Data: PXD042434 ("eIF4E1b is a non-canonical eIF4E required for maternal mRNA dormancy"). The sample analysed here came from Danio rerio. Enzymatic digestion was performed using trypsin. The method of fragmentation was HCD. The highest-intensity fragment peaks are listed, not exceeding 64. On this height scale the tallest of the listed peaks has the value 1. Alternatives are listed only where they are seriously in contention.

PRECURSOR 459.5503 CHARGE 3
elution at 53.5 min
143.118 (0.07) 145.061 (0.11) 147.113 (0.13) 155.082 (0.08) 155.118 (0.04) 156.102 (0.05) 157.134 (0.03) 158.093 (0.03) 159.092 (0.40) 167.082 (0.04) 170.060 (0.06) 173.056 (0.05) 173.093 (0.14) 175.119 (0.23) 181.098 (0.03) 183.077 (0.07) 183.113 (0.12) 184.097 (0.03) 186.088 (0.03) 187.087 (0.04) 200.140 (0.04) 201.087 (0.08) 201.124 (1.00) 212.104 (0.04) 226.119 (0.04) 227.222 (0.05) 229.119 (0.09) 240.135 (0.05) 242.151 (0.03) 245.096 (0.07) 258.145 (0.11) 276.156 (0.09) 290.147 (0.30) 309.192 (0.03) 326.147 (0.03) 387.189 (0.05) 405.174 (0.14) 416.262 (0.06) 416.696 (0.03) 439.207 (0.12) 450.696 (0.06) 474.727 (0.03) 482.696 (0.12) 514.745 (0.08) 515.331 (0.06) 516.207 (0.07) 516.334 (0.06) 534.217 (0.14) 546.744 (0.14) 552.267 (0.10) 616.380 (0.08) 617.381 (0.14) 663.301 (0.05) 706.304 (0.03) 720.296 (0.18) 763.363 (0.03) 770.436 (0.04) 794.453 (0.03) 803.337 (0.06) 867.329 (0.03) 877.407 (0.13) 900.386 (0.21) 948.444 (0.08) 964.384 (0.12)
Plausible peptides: {"DLEAANT[-18.0106]QFEEK": 0.90}
Modifications: dehydration on T7; Chemical formula: C59H89N15O23; Calculated monoisotopic mass: 1375.6256 Da; Bond coverage: 7 of 11; Protein's organism: Danio rerio; Measured neutral mass: 1375.629 Da; Residues whose order the peaks leave open: D1-L2, E3-A4, T7-Q8, F9-E10
What each peak is: 147.11 y1; 201.12 a2; 229.12 b2; 258.15 y2-H2O; 276.16 y2; 326.15 int(NT[-18.0106]Q); 387.19 y3-H2O; 439.21 y7++; 474.73 y8++; 534.22 int(QFEE); 552.27 y4; 663.30 y5-NH3; 763.36 y6; 877.41 y7; 948.44 y8